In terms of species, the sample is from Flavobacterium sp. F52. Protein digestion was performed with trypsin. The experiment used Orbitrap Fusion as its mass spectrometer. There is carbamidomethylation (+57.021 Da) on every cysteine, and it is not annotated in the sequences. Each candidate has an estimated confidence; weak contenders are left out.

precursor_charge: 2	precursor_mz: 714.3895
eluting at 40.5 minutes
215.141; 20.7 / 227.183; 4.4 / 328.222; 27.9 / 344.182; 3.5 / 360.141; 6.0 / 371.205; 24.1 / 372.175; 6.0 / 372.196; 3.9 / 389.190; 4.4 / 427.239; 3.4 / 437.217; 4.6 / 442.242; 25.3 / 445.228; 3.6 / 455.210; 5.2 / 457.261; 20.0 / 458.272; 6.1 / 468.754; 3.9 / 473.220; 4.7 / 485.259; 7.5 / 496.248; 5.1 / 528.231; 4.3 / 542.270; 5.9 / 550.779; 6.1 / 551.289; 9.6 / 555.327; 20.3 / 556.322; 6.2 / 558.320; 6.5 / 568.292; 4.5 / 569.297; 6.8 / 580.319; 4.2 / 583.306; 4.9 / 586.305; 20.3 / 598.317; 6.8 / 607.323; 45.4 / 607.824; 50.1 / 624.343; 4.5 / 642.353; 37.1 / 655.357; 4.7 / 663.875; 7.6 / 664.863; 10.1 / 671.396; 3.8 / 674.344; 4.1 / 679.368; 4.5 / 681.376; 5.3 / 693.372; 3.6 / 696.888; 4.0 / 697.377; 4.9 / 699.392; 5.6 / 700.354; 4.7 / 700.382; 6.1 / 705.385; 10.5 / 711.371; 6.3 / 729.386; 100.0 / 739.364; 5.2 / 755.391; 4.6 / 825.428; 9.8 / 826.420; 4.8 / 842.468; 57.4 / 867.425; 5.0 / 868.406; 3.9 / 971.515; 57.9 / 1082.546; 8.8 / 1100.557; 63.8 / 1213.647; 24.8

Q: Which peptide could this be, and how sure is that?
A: TLIEELSSLAHSK
Est. probability: 99%

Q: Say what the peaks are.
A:
b(2) 215.141
b(3) 328.222
y(3) 371.205
internal IEE 372.175
y(4) 442.242
b(4) 457.261
internal LIEE 485.259
y(10)-NH3++ 542.270
y(10)++ 550.779
y(5) 555.327
b(5)-H2O 568.292
b(5) 586.305
y(11)-H2O++ 598.317
y(11)++ 607.323
y(11)++ isotope 607.824
y(6)-H2O 624.343
y(6) 642.353
y(12)-NH3++ 655.357
y(12)++ 663.875
a(6) 671.396
b(6)-H2O 681.376
b(6) 699.392
precursor-H2O++ 705.385
y(7)-H2O 711.371
y(7) 729.386
y(8) 842.468
y(9) 971.515
y(10)-H2O 1082.546
y(10) 1100.557
y(11) 1213.647

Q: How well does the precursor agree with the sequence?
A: That is an error of -1.6 ppm, since the calculated m/z is 714.3907.

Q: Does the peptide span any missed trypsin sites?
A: None.

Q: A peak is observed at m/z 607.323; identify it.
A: Assignment for m/z 607.323: y(11)++, i.e. the last 11 residues (IEELSSLAHSK), charge 2+.

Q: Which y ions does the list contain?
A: y3, y4, y5, y6, y7, y8, y9, y10, y11 and y12.